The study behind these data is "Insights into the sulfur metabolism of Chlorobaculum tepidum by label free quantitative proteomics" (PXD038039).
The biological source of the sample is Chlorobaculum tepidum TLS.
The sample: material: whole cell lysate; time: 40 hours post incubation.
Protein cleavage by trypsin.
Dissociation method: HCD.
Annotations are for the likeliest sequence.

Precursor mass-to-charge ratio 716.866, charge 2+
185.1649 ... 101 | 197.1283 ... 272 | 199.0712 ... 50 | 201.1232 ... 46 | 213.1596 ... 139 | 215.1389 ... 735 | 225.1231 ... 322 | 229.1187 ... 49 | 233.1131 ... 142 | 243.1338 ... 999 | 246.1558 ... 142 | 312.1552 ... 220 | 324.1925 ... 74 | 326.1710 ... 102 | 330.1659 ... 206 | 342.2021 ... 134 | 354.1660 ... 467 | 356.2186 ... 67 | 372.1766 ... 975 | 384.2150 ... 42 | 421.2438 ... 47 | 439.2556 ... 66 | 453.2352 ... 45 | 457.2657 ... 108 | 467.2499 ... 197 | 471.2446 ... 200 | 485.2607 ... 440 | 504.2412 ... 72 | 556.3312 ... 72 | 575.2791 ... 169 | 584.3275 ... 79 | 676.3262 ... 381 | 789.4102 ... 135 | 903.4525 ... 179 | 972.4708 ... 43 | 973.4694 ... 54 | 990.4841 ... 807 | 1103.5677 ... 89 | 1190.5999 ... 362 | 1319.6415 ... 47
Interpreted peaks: 201.1232 = int. SI, 215.1389 = a2, 225.1231 = b2-H2O, 243.1338 = b2, 246.1558 = y2, 312.1552 = b3-H2O, 330.1659 = b3, 504.2412 = y4, 575.2791 = y5, 676.3262 = y6, 789.4102 = y7, 903.4525 = y8, 972.4708 = y9-H2O, 990.4841 = y9, 1103.5677 = y10, 1190.5999 = y11, 1319.6415 = y12
Match: LESISNLTAEEAR
Confidence: 99%
Modifications: none | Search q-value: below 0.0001 | Protein: Ribonuclease Y (rny, Q8KEF5) | Residues: 148-160 | Species: Chlorobaculum tepidum | Stretches of unproven order: A12-R13